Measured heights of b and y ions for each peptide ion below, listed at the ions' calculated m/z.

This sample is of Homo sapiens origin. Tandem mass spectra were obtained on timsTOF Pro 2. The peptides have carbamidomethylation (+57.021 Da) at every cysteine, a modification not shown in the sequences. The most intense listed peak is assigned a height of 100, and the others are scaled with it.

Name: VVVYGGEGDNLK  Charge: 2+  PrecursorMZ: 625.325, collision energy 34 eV
mass = 461.276; int = 53; assignment = b(4)+
mass = 546.288; int = 44; assignment = y(5)+
mass = 675.331; int = 21; assignment = y(6)+
mass = 732.352; int = 45; assignment = y(7)+
mass = 789.374; int = 100; assignment = y(8)+
mass = 952.437; int = 55; assignment = y(9)+
mass = 1051.505; int = 15; assignment = y(10)+

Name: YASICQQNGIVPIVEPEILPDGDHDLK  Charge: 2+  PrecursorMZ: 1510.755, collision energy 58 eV
mass = 512.283; int = 53; assignment = y(4)+
mass = 684.331; int = 100; assignment = y(6)+
mass = 851.372; int = 36; assignment = b(7)+
mass = 896.411; int = 32; assignment = y(8)+
mass = 1009.495; int = 75; assignment = y(9)+
mass = 1348.674; int = 24; assignment = y(12)+

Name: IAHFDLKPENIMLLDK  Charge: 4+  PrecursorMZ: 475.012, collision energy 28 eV
mass = 262.140; int = 44; assignment = y(2)+
mass = 375.224; int = 50; assignment = y(3)+
mass = 469.256; int = 100; assignment = b(4)+
mass = 488.308; int = 33; assignment = y(4)+
mass = 583.304; int = 70; assignment = b(10)++
mass = 584.283; int = 34; assignment = b(5)+
mass = 619.348; int = 45; assignment = y(5)+
mass = 697.367; int = 40; assignment = b(6)+
mass = 825.462; int = 46; assignment = b(7)+
mass = 846.475; int = 37; assignment = y(7)+
mass = 975.518; int = 37; assignment = y(8)+

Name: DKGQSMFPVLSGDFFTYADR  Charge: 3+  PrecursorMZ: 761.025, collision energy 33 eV
mass = 361.183; int = 24; assignment = y(3)+
mass = 386.685; int = 37; assignment = y(6)++
mass = 397.679; int = 39; assignment = b(7)++
mass = 446.205; int = 39; assignment = b(8)++
mass = 524.246; int = 35; assignment = y(4)+
mass = 589.759; int = 3; assignment = y(10)++
mass = 625.294; int = 39; assignment = y(5)+
mass = 646.301; int = 53; assignment = y(11)++
mass = 647.282; int = 28; assignment = b(6)+
mass = 681.822; int = 49; assignment = b(13)++
mass = 744.362; int = 47; assignment = y(13)++
mass = 755.356; int = 41; assignment = b(14)++
mass = 772.362; int = 78; assignment = y(6)+
mass = 794.350; int = 100; assignment = b(7)+
mass = 919.431; int = 30; assignment = y(7)+
mass = 990.471; int = 25; assignment = b(9)+
mass = 1034.458; int = 17; assignment = y(8)+
mass = 1091.479; int = 31; assignment = y(9)+
mass = 1103.555; int = 25; assignment = b(10)+
mass = 1178.511; int = 54; assignment = y(10)+
mass = 1291.595; int = 8; assignment = y(11)+
mass = 1362.636; int = 37; assignment = b(13)+